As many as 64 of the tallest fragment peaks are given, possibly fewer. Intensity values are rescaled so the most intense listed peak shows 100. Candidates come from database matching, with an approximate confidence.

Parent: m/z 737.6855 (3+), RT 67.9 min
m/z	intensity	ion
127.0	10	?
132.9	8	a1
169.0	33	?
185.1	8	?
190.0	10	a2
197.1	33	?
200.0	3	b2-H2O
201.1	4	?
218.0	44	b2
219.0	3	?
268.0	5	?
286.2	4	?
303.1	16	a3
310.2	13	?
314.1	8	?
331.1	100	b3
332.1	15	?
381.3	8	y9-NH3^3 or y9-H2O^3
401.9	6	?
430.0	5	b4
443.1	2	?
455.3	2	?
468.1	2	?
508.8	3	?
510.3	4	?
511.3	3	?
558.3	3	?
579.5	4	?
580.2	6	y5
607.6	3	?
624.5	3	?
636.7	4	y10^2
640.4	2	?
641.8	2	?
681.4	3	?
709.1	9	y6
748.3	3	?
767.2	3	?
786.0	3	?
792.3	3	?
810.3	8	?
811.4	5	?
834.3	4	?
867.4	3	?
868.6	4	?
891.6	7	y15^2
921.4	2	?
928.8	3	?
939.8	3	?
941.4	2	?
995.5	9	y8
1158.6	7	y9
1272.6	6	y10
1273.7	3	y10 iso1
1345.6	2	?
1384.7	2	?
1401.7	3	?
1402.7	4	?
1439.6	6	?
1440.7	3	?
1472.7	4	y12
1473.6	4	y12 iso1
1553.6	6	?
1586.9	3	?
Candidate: C(+57.02)GLVPVLAENYK(+57.02)TEGESC(+57.02)K
Match confidence: likely, 65%
Alternatives: C(+57.02)GLVPVLAENYKTE(+57.02)GESC(+57.02)K [long shot, 5%]
The doubt is over which residue is modified.
Neutral mass: 2210.035 Da

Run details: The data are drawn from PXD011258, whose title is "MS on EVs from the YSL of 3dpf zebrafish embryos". The sample under study is from Danio rerio. Proteins were cut into peptides with trypsin. Instrument: LTQ Orbitrap, HCD. Fragment m/z values are accurate only to about 0.5.